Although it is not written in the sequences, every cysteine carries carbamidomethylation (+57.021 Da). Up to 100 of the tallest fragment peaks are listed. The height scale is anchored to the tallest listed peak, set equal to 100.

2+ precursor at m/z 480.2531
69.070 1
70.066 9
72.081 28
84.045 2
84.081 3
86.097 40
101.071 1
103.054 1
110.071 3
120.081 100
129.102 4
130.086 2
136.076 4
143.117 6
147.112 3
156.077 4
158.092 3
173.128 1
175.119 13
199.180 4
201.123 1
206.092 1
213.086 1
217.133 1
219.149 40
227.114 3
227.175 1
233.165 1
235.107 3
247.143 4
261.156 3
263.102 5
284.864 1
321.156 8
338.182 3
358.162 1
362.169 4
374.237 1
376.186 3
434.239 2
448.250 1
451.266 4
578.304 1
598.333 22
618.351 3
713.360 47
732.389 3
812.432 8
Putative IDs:
1. FVDFLYR: 0.99
Mods: none
Molecular formula: C48H66N10O11
Intensity explained: 83%
Cleavages seen: 6 of 6
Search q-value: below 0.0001
Source protein: Fe-S oxidoreductase (MEDL_30065, A0A8S3SE58)
Taxon: Mytilus edulis
Residues whose order the peaks leave open: none
Fragment ions: [(120.08, "imm F"), (713.36, "y5"), (86.10, "imm L/I"), (219.15, "a2"), (72.08, "imm V"), (598.33, "y4"), (175.12, "y1"), (812.43, "y6"), (321.16, "y2-NH3"), (263.10, "internal DF"), (362.17, "b3"), (136.08, "imm Y"), (451.27, "y3"), (247.14, "b2"), (376.19, "internal DFL"), (235.11, "internal DF-CO"), (338.18, "y2"), (158.09, "y1-NH3"), (434.24, "y3-NH3")]

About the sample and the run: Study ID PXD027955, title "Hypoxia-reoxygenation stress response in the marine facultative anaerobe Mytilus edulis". The biological source of the sample is Mytilus edulis. Sample conditions: material: digestive gland mitochondria; extract: phosphoprotein enrichment; treatment: hypoxia-reoxygenation (10 min anoxia, 15 min reoxygenation). The enzyme used for digestion was trypsin. Spectra were acquired on Q Exactive.